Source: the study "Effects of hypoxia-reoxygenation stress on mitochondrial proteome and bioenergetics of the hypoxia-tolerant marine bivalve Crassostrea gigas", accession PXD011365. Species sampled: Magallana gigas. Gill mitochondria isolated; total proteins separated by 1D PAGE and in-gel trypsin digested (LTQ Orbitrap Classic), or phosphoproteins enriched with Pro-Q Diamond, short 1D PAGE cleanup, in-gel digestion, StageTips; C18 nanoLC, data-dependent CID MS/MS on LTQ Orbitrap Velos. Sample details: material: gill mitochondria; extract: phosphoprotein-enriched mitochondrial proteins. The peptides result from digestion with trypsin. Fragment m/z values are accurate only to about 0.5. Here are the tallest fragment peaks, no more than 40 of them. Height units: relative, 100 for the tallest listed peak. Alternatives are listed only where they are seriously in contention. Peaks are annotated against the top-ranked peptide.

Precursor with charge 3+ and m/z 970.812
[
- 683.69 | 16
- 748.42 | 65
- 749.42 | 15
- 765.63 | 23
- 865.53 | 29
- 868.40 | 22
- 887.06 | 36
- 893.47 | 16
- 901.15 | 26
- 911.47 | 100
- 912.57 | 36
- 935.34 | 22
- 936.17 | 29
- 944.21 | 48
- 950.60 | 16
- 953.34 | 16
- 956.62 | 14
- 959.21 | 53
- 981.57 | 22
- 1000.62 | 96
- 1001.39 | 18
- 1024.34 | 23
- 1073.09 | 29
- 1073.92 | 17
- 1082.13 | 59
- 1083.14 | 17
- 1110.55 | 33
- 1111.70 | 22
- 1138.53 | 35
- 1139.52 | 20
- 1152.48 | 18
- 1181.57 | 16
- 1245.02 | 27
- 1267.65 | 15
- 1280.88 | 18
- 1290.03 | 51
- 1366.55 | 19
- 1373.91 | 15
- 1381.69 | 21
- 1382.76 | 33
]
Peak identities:
y_8: 748.42
y_9: 911.47
y_11: 1138.53
y_12: 1267.65
y_13: 1381.69
y_16^2: 865.53
y_17^2: 901.15
b_7: 868.40
b_8: 981.57
b_10: 1181.57
b_12: 1366.55
b_13^2: 765.63
b_15^2: 887.06
b_16^2: 944.21
b_17^2: 1000.62
b_18^2: 1082.13
b_23^2: 1290.03
b_25^2: 1382.76
y_9-18: 893.47
y_18-18^2: 956.62
b_18-18^2: 1073.09
b_9 or b_19^2: 1110.55
y_8 13C: 749.42
y_9 13C: 912.57
y_11 13C: 1139.52
Leading candidate: DIQNHLFIEAGQYNENLYGTSVASVK (almost certain)
PTMs: none
Molecular formula: C129H196N34O43
Share of listed intensity explained: 73%